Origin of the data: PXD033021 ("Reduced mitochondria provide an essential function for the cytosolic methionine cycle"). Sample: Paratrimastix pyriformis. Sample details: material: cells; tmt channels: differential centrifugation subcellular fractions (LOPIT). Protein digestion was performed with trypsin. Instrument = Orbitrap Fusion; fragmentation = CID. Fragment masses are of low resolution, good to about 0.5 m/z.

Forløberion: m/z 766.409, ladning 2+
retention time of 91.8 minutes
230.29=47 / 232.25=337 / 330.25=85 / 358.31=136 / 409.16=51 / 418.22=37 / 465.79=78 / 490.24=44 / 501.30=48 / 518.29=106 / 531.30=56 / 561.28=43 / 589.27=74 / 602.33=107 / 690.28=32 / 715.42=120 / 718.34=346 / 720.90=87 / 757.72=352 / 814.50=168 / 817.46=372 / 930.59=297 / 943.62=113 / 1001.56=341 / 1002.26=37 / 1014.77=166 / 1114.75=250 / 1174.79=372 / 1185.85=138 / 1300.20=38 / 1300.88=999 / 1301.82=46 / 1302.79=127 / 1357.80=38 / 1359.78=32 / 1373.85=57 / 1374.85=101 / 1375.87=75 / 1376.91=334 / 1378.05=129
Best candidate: (+229.16)-QC(+57.02)AEVLALADGR [0.99]
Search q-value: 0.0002
Protein: Formimidoyltransferase-cyclodeaminase (PAPYR_10839, A0ABQ8U6W1)
Peak annotations: {"232.25": "y2", "330.25": "a1 or y3-NH3", "358.31": "b1", "418.22": "y4", "490.24": "a2", "501.30": "b2-NH3", "518.29": "b2", "531.30": "y5", "561.28": "a3", "589.27": "b3", "602.33": "y6", "690.28": "a4", "715.42": "y7", "718.34": "b4", "757.72": "precursor-H2O++", "814.50": "y8", "817.46": "b5", "930.59": "b6", "943.62": "y9", "1001.56": "b7", "1014.77": "y10", "1114.75": "b8", "1174.79": "y11", "1185.85": "b9", "1300.88": "b10", "1301.82": "b10 isotope", "1357.80": "b11"}